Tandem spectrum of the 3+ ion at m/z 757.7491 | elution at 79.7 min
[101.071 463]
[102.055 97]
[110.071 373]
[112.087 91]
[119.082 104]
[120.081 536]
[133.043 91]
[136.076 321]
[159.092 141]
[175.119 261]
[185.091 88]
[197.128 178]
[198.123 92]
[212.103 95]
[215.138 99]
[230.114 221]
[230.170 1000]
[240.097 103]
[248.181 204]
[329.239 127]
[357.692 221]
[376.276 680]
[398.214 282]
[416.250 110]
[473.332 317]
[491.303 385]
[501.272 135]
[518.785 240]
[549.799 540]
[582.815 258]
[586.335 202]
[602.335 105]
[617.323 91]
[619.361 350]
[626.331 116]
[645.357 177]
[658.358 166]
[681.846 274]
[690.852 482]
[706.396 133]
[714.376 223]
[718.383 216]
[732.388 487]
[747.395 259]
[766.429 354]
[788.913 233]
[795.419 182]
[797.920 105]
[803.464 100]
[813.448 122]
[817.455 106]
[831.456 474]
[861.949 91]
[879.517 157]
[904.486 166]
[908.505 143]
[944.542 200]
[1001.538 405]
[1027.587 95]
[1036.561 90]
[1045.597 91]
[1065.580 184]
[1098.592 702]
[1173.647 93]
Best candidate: [+229.1629]-WTQSVLTQPPSVSGTLGQR (prob. 99%)
Modifications: a TMT 6/10/11-plex tag on the N-terminus
Chemical formula: C97[13C]4H164N27[15N]O31
Precursor mass error: +1.4 ppm
Intensity explained: 42%
Backbone bonds with an ion: 12 of 18
Protein's organism: Canis lupus
Measured neutral mass: 2270.225 Da
Specificity: one end was not made by the enzyme
Order taken from the database: T2-Q3, S13-Q18
Annotated peaks: 175.12 (y1), 718.38 (y7), 817.46 (y8), 904.49 (y9), 1001.54 (y10), 501.27 (y10^2+), 1098.59 (y11), 549.80 (y11^2+), 416.25 (b1), 645.36 (b3), 732.39 (b4), 831.46 (b5), 944.54 (b6), 1045.60 (b7), 1173.65 (b8), 714.38 (b4-H2O), 813.45 (b5-H2O), 1027.59 (b7-H2O), 803.46 (a5), 101.07 (imm Q), 112.09 (imm R-NH3), 159.09 (imm W), 230.17 (intact tag)

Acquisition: Sample organism: Canis lupus. Experimental condition: material: serum. Digest: trypsin. Recorded on Q Exactive.